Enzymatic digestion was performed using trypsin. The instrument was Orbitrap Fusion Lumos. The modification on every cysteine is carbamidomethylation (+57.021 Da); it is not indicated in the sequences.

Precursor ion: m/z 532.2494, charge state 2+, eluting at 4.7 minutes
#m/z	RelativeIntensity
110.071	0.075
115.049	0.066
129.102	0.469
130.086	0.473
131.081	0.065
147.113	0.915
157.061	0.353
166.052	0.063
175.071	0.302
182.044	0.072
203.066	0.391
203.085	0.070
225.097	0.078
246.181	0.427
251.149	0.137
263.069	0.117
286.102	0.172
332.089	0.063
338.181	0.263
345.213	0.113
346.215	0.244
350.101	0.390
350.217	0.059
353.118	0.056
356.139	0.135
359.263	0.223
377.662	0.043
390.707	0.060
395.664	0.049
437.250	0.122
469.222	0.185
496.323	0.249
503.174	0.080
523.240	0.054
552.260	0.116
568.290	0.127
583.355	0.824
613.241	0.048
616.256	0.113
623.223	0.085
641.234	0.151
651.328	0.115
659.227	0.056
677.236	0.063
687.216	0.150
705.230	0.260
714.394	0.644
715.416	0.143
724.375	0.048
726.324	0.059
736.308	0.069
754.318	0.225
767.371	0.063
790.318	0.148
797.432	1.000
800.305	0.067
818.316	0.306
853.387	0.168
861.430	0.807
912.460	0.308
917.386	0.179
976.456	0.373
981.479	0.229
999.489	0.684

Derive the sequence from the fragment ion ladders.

The 2+ precursor at m/z 532.2494 corresponds to a neutral mass of 1062.484 Da.

y ions read from the C-terminal end; the starting point is water plus a proton (19.018):
y1 147.113: +128.095 = K
y2 246.181: +99.068 = V
y3 359.263: +113.082 = L/I
y4 496.323: +137.060 = H
y5 583.355: +87.032 = S
y6 714.394: +131.039 = M
y7 861.430: +147.036 = M(+15.99)
y8 976.456: +115.026 = D
The last y ion falls 87.04 short of MH+, which corresponds to S

b ladder from the N-terminus, baseline proton = 1.007:
b2 203.066: +202.059 = a gap that may be A + M, or D + S (this step gives no order)
b3 350.101: +147.035 = M(+15.99)
b? 705.230: +355.129 = an unresolved gap
b? 818.316: +113.086 = L/I
b? 917.386: +99.070 = V
Final b -> MH+ less water: 128.09 = K

SDM(ox)MSHLVK, calculated mass 1062.484 Da, is the peptide that was matched. Telling L from I takes more than these masses.

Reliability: 99%
Fragment annotation: imm. H 110.071; y1-H2O+ 129.102; y1-NH3+ 130.086; y1+ 147.113; a2+ 175.071; b2+ 203.066; int SH 225.097; y2+ 246.181; int HL 251.149; int DM(ox) 263.069; b3-CH4SO+ 286.102; b3-H2O+ 332.089; int SHL 338.181; b3+ 350.101; int HLV 350.217; b6++ 353.118; int MSH 356.139; y3+ 359.263; int SHLV 437.250; int MSHL 469.222; y4+ 496.323; int M(ox)MSH 503.174; precursor-H2O++ 523.240; y5+ 583.355; b6-CH4SO+ 641.234; a6+ 677.236; b6-H2O+ 687.216; b6+ 705.230; y6+ 714.394; b7-CH4SO+ 754.318; a7+ 790.318; y7-CH4SO+ 797.432; b7-H2O+ 800.305; b7+ 818.316; b8-CH4SO+ 853.387; y7+ 861.430; y8-CH4SO+ 912.460; b8+ 917.386; y8+ 976.456